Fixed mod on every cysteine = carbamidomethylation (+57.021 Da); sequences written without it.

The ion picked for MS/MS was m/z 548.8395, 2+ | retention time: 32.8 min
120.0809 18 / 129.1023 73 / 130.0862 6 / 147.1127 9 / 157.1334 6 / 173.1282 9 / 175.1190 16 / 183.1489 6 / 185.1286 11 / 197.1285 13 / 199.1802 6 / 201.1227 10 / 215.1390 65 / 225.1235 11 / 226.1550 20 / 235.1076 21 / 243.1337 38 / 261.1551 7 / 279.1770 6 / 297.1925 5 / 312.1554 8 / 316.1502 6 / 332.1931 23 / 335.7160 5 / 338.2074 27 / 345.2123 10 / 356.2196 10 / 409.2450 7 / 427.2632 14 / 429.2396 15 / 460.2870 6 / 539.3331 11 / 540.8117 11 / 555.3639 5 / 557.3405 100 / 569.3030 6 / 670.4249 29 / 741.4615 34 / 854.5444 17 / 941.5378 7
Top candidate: ELLALPKAGGK [very high, 99%]
Modifications: none | Theoretical neutral mass: 1095.6652 Da | Precursor error: -0.7 ppm | Precursor neutral mass: 1095.664 Da
Peak assignments:
120.0809 18 [none] / 129.1023 73 [y1-H2O] / 130.0862 6 [y1-NH3] / 147.1127 9 [y1] / 157.1334 6 [int(LA-CO)] / 173.1282 9 [none] / 175.1190 16 [none] / 183.1489 6 [none] / 185.1286 11 [int(LA)] / 197.1285 13 [none] / 199.1802 6 [none] / 201.1227 10 [none] / 215.1390 65 [a2] / 225.1235 11 [b2-H2O] / 226.1550 20 [int(PK)] / 235.1076 21 [none] / 243.1337 38 [b2] / 261.1551 7 [y3] / 279.1770 6 [y6^2] / 297.1925 5 [int(PKA)] / 312.1554 8 [none] / 316.1502 6 [none] / 332.1931 23 [y4] / 335.7160 5 [y7^2] / 338.2074 27 [b3-H2O] / 345.2123 10 [none] / 356.2196 10 [b3] / 409.2450 7 [b4-H2O] / 427.2632 14 [none] / 429.2396 15 [none] / 460.2870 6 [y5] / 539.3331 11 [none] / 540.8117 11 [none] / 555.3639 5 [none] / 557.3405 100 [y6] / 569.3030 6 [none] / 670.4249 29 [y7] / 741.4615 34 [y8] / 854.5444 17 [y9] / 941.5378 7 [none]

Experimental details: The sample: run type: standard. How were the ions fragmented? By HCD. The sample consists of synthetic peptides.